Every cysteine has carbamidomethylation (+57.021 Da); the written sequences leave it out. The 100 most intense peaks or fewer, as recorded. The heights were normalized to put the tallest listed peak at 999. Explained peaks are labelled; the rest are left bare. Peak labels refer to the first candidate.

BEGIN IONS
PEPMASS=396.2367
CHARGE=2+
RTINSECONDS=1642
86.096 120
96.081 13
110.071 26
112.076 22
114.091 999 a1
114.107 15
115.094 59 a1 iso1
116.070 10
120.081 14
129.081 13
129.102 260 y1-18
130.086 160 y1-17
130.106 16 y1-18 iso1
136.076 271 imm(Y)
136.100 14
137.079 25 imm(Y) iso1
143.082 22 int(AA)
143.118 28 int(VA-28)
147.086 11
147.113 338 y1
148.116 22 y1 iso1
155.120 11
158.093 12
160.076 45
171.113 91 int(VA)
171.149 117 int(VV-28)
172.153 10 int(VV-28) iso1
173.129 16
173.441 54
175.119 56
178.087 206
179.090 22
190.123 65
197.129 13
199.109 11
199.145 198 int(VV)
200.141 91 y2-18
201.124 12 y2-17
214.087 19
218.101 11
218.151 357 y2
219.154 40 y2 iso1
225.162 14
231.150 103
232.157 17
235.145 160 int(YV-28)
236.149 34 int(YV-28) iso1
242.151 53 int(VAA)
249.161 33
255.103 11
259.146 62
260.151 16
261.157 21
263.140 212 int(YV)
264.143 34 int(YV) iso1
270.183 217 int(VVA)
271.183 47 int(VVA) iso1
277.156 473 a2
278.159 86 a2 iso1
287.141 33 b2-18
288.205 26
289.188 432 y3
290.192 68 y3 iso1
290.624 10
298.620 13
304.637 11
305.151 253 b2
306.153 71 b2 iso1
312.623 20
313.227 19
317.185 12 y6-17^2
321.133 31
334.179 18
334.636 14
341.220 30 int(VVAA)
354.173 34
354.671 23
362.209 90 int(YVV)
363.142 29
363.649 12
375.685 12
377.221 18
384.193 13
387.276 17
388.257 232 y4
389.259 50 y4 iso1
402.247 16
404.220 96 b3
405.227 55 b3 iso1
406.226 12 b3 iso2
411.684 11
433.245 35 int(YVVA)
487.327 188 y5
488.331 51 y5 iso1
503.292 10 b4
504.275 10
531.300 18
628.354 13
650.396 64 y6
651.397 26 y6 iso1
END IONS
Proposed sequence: [Acetyl]-VYVVAAK
Match confidence: fairly confident
Also possible: none
Modified residues: acetylation on the N-terminus; Calculated mass: 790.4589 Da; Intensity explained: 81%; Bond coverage: 6 of 6; From protein: Acetyl-CoA C-acetyltransferase (atoB, D5RE94); Organism: Fusobacterium nucleatum; Stretches of unproven order: none

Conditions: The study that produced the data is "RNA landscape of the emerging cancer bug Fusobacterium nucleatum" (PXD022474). Source organism: Fusobacterium nucleatum subsp. nucleatum ATCC 23726. Cleaved with trypsin. Run on Orbitrap Fusion, fragmented with HCD.